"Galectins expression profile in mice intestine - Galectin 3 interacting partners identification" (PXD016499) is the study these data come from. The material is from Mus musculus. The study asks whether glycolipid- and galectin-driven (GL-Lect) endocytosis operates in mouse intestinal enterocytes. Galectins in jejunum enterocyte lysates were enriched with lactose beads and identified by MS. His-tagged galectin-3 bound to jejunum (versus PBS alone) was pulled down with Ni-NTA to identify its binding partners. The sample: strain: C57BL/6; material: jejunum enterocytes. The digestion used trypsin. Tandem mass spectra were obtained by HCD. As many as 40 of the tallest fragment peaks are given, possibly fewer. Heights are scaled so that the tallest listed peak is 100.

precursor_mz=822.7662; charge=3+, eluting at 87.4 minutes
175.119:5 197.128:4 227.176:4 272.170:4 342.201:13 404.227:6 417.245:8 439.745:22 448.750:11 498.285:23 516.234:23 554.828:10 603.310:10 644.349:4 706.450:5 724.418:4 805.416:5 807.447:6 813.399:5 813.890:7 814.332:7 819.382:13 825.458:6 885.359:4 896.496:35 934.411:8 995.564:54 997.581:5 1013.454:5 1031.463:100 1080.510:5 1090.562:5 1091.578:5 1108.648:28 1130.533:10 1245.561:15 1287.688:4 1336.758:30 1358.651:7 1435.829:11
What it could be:
1) (ac)-RLVGQGATAVLLDVPDSEGEAQAK (50%)
2) none of these (50%)
Neutral mass: 2465.277 Da
Marked peaks: 417.245: y(4), 603.310: y(6), 819.382: y(8), 934.411: y(9), 1031.463: y(10), 516.234: y(10)++, 1130.533: y(11), 1245.561: y(12), 1358.651: y(13), 825.458: b(8), 896.496: b(9), 448.750: b(9)++, 995.564: b(10), 498.285: b(10)++, 1108.648: b(11), 554.828: b(11)++, 1336.758: b(13), 1435.829: b(14), 1013.454: y(10)-H2O, 807.447: b(8)-H2O, 404.227: b(8)-H2O++, 439.745: b(9)-H2O++, 197.128: internal VP, 227.176: internal LL, 342.201: internal LLD